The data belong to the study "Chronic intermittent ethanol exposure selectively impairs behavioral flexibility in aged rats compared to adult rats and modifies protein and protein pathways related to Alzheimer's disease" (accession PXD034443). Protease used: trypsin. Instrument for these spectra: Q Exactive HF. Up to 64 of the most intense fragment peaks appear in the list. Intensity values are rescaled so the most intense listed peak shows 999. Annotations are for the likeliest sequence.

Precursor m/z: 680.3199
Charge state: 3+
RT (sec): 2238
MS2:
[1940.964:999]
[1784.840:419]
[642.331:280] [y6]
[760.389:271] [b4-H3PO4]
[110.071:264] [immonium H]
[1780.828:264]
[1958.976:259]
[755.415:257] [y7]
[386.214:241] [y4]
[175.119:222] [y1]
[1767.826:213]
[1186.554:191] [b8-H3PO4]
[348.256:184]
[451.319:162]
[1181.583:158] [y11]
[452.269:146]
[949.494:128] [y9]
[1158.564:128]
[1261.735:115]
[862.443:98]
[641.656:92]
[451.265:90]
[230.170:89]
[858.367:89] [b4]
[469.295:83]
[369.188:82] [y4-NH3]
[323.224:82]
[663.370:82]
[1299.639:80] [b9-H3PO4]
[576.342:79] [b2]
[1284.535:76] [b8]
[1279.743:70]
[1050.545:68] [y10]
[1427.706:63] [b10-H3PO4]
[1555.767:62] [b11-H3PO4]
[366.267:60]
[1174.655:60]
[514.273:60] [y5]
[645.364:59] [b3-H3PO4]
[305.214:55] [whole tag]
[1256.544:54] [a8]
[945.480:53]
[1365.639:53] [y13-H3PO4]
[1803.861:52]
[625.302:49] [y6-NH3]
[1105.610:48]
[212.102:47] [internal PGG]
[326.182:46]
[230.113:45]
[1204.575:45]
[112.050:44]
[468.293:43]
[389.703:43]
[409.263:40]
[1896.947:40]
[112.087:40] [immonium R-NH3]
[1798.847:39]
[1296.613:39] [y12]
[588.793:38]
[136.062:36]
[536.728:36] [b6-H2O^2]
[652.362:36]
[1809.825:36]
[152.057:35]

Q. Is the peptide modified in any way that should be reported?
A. Yes, the peptide is modified: a TMTpro tag on the N-terminus and phosphorylation on S3.

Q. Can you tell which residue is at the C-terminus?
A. R = arginine.

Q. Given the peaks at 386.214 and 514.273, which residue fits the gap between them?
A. Peak-to-peak difference 128.059; matches glutamine (Q), residue mass 128.059.

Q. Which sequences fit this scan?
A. [TMTpro]-RDS[Phospho]DMTGHIQQPGGR
Est. probability: 99%

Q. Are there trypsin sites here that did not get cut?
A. Yes, 1: after R1.

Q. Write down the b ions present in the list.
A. b2, b4 and b8.

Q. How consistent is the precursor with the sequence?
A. The m/z should be 680.3198 in theory, so the error is +0.1 ppm.